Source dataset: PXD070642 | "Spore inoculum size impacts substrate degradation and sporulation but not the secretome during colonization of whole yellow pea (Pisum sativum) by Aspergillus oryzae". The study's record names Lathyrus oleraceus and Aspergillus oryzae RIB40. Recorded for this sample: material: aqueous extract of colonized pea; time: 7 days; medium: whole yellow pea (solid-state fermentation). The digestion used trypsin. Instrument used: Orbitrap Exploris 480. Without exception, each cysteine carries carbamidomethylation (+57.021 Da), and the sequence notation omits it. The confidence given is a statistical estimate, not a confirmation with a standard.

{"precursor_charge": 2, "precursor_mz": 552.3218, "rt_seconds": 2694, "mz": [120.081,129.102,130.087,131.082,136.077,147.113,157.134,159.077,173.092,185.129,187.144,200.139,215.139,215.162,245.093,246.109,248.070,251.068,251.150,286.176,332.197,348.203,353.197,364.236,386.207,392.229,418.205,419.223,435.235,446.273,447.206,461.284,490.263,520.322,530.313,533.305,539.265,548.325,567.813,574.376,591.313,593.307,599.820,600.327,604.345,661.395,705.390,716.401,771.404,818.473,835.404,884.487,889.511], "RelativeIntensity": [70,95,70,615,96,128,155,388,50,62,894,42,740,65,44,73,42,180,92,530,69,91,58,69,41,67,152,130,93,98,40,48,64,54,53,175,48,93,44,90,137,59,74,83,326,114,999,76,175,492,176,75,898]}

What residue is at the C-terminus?
Arginine, symbol R.

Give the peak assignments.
{"446.273": "y4", "533.305": "y5 +S", "604.345": "y6 +A", "705.390": "y7 +T", "353.197": "y7++", "818.473": "y8 +I", "889.511": "y9 +A", "215.139": "b2 +TL", "286.176": "b3 +A", "187.144": "a2", "131.082": "AS-CO internal", "157.134": "LA-CO internal", "159.077": "AS internal", "173.092": "TA internal", "185.129": "LA internal", "246.109": "SGT internal"}

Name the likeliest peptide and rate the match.
TLAITASGTLR
Estimated confidence: 0.99
Alternatives: none found

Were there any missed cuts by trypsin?
No, none.

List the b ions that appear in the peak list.
b2 and b3.